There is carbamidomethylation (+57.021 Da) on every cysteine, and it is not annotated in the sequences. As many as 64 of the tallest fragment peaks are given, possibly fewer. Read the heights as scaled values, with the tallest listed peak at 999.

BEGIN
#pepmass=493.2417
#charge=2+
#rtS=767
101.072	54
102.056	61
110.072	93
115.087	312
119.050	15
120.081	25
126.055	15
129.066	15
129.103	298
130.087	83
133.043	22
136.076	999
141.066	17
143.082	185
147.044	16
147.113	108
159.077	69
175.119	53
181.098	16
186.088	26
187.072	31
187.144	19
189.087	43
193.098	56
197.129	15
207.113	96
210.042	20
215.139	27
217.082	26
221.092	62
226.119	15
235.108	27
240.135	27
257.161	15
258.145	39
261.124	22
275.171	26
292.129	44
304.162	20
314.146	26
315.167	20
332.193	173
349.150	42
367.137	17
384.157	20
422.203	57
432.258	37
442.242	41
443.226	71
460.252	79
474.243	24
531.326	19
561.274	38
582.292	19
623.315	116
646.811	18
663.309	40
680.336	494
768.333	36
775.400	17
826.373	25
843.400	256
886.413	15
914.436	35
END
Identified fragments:
ion	m/z
y1 +K	147.113
y2 +Q	275.171
y3 +G	332.193
y4 +Q	460.252
y5 +Y	623.315
y6 +G	680.336
y7 +Y	843.400
y7 2+	422.203
y8 +A	914.436
b2 +AA	143.082
y1-H2O	129.103
y1-NH3	130.087
y2-H2O	257.161
y2-NH3	258.145
y3-NH3	315.167
y4-H2O	442.242
y4-NH3	443.226
y6-NH3	663.309
y7-NH3	826.373
a2	115.087
int(QG)	186.088
int(YG-CO)	193.098
int(AY-CO)	207.113
int(YG)	221.092
int(AY)	235.108
int(YQ)	292.129
int(QGQ)	314.146
int(GYQ)	349.150
int(YGY)	384.157
immonium Q	101.072
immonium Y	136.076
Assignment: AAYGYQGQK, 99%
Modified residues: none | Elemental formula: C44H64N12O14 | Mass error: +2.4 ppm | Intensity explained: 81% | Backbone bonds with an ion: 8 of 8 | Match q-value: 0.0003 | Measured neutral mass: 984.469 Da | Residues whose order the peaks leave open: none

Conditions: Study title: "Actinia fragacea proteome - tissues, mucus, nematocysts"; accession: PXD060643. The sample originates from Actinia fragacea. Sample details: extract: SDT buffer protein extract, trypsin digest. Protease: trypsin. Instrument: Q Exactive HF; fragmentation: HCD.